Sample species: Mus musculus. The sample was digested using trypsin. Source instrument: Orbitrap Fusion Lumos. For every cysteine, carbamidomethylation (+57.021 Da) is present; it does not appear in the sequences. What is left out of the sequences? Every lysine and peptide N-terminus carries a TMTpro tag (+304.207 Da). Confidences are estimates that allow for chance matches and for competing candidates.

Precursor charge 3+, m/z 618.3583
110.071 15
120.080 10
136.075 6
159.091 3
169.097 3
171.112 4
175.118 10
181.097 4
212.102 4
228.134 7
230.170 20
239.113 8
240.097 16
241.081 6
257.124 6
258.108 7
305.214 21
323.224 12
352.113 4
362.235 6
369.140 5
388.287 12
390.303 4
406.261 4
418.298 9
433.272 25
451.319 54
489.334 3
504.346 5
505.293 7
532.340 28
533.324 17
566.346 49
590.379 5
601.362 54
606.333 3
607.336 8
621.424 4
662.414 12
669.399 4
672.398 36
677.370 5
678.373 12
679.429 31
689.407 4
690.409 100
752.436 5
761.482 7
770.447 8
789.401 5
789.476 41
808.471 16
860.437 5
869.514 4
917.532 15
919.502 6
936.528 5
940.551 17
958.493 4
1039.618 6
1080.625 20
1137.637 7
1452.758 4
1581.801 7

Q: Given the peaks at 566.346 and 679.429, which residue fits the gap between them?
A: The observed gap, 113.083, agrees with the residue mass of leucine or isoleucine (L/I), 113.084.

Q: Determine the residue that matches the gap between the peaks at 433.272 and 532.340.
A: Observed difference: 99.068. Matching residue: valine (V). Residue mass: 99.068.

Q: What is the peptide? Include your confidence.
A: GAVSAVQQELDK
Est. probability: 99%

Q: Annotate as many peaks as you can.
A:
y(1)	451.32
y(2)	566.35
y(3)	679.43
y(4)	808.47
y(5)	936.53
b(1)	362.24
b(2)	433.27
b(3)	532.34
b(5)	690.41
b(6)	789.48
b(7)	917.53
y(5)-NH3	919.50
b(4)-H2O	601.36
b(5)-H2O	672.40
a(3)	504.35
a(5)	662.41
a(6)	761.48
internal-AV	171.11
internal-VQ	228.13
internal-QE-H2O	240.10
internal-QQ	257.12
internal-QE	258.11
tag ion	305.21

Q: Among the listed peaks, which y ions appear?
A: y1, y2, y3, y4 and y5.

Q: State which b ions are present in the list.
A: b1, b2, b3, b5, b6 and b7.

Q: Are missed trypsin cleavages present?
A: There are none.